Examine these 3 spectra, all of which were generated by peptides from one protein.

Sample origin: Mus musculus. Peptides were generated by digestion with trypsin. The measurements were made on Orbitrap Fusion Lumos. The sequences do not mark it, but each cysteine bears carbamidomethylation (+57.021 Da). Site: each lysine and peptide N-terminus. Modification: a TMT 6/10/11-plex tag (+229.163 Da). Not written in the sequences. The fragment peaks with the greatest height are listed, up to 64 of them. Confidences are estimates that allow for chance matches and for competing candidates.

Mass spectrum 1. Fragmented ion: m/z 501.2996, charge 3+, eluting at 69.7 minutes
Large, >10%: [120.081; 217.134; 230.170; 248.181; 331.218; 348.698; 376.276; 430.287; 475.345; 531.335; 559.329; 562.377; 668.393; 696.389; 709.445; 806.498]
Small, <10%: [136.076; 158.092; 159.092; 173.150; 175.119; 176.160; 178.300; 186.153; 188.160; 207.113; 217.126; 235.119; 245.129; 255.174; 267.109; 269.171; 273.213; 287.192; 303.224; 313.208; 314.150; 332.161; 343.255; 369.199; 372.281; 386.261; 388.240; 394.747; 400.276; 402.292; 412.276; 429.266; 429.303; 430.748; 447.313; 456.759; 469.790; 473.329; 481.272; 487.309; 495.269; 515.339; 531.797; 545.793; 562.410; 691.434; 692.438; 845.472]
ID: TVEHPFSVK
Confidence in the match: 0.99
Fragment assignments: immonium F (120.081), internal-PF-CO (217.134), cleaved tag (230.170), internal-HP (235.119), internal-PF (245.129), internal-EH (267.109), a1 (303.224), internal-PFS-H2O (314.150), b1 (331.218), internal-PFS (332.161), b4²⁺ (348.698), y1 (376.276), y5-H2O²⁺ (394.747), a2 (402.292), b2-H2O (412.276), b2 (430.287), y2 (475.345), a3 (531.335), b3 (559.329), y3 (562.377), a4 (668.393), y4-H2O (691.434), b4 (696.389), y4 (709.445), y5 (806.498)

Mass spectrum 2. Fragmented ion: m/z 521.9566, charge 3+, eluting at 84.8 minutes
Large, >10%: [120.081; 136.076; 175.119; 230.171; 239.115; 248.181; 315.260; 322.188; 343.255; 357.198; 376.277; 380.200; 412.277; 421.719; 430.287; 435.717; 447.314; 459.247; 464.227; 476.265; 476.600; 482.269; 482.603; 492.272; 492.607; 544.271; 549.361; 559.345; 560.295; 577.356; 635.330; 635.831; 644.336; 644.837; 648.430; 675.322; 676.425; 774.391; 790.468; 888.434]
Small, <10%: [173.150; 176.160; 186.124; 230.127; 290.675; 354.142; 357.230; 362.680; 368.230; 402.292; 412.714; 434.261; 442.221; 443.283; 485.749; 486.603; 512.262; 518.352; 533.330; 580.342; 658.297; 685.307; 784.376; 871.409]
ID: LSFVNVDTHFR
Confidence in the match: 0.99
Fragment assignments: immonium F (120.081), y1 (175.119), y3²⁺ (230.127), cleaved tag (230.171), internal-TH (239.115), a1 (315.260), y2 (322.188), b1 (343.255), internal-DTH (354.142), a2 (402.292), b2-H2O (412.277), b2 (430.287), y7-H2O²⁺ (435.717), y3-NH3 (442.221), y3 (459.247), a3 (549.361), b3-H2O (559.345), y4 (560.295), b3 (577.356), a4 (648.430), y5-NH3 (658.297), y5 (675.322), b4 (676.425), y6 (774.391), b5 (790.468), y7-NH3 (871.409), y7 (888.434)

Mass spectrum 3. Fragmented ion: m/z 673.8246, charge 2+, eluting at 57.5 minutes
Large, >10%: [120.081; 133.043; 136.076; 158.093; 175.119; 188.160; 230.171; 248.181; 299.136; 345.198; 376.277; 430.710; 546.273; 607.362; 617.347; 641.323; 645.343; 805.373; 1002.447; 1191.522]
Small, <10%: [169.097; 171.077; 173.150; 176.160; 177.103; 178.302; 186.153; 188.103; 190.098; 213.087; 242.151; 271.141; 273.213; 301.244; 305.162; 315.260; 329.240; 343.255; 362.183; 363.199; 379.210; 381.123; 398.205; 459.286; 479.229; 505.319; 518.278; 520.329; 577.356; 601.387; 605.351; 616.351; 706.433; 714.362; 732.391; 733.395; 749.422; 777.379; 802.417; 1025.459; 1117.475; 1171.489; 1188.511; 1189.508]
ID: DSNVCYGFR
Confidence in the match: 0.99
Fragment assignments: immonium F (120.081), immonium C(cam) (133.043), immonium Y (136.076), y1-NH3 (158.093), y1 (175.119), cleaved tag (230.171), y2-NH3 (305.162), b1 (345.198), y3-NH3 (362.183), y3 (379.210), internal-CYG (381.123), a3 (518.278), b3 (546.273), a4 (617.347), b4 (645.343), a5 (777.379), b5 (805.373), y8 (1002.447), b7 (1025.459)

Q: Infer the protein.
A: Alpha-2-macroglobulin-P (A2m, Q6GQT1).

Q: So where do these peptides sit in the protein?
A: TVEHPFSVK (220-228), LSFVNVDTHFR (356-366), DSNVCYGFR (433-441).

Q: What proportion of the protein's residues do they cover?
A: The coverage comes to 29 of 1474 residues, or 2%.